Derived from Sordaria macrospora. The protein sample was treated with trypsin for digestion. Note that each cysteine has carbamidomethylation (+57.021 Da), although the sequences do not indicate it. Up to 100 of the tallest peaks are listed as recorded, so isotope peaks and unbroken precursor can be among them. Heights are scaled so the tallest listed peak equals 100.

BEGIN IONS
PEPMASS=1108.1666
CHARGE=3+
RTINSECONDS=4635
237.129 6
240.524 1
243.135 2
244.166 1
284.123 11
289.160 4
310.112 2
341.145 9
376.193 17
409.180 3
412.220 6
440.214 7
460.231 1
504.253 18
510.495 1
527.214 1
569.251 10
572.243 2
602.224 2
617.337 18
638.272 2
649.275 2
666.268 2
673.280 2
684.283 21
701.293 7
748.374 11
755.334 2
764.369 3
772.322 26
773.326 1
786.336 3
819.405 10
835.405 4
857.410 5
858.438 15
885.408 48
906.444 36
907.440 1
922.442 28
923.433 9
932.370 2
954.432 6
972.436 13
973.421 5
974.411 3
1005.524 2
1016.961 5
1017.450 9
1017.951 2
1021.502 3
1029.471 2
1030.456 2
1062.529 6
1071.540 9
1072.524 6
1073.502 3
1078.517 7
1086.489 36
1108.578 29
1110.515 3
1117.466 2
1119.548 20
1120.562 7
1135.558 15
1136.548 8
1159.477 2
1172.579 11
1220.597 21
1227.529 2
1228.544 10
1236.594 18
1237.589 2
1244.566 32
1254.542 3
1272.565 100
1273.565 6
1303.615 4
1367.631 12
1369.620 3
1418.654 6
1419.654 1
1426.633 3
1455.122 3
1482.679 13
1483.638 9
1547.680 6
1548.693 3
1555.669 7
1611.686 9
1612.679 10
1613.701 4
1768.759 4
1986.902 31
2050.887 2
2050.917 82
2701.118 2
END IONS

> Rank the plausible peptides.
VHGDYEAISGGWPGEGVEDM(ox)TGGVSAMLQSNR (prob. 95%); VHGDYEAISGGWPGEGVEDMTGGVSAM(ox)LQSNR (prob. 5%)
Too few site-determining ions to place the modification firmly.

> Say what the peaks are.
  284.123 internal PGE
  289.160 y2+
  310.112 internal HGD
  341.145 internal PGEG
  376.193 y3+
  409.180 b4+
  440.214 internal PGEGV
  504.253 y4+
  569.251 internal PGEGVE
  572.243 b5+
  617.337 y5+
  701.293 b6+
  748.374 y6+
  772.322 b7+
  773.326 b7+ iso1
  819.405 y7+
  857.410 a8+
  885.408 b8+
  906.444 y8+
  907.440 y8+ iso1
  954.432 b9-H2O+
  972.436 b9+
  1005.524 y9+
  1016.961 y20-H2O++
  1017.450 y20-NH3++
  1017.951 y20-NH3++ iso1
  1029.471 b10+
  1062.529 y10+
  1086.489 b11+
  1119.548 y11+
  1159.477 b23++
  1220.597 y12+
  1244.566 a12+
  1254.542 b12-H2O+
  1272.565 b12+
  1273.565 b12+ iso1
  1367.631 y13+
  1369.620 b13+
  1418.654 y14-CH4SO+
  1419.654 y14-CH4SO+ iso1
  1426.633 b14+
  1482.679 y14+
  1555.669 b15+
  1611.686 y15+
  1612.679 b16+
  1986.902 y20-CH4SO+
  2050.917 y20+

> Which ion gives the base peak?
m/z 1272.565 corresponds to b12+, i.e. the first 12 residues (VHGDYEAISGGW), charge 1+.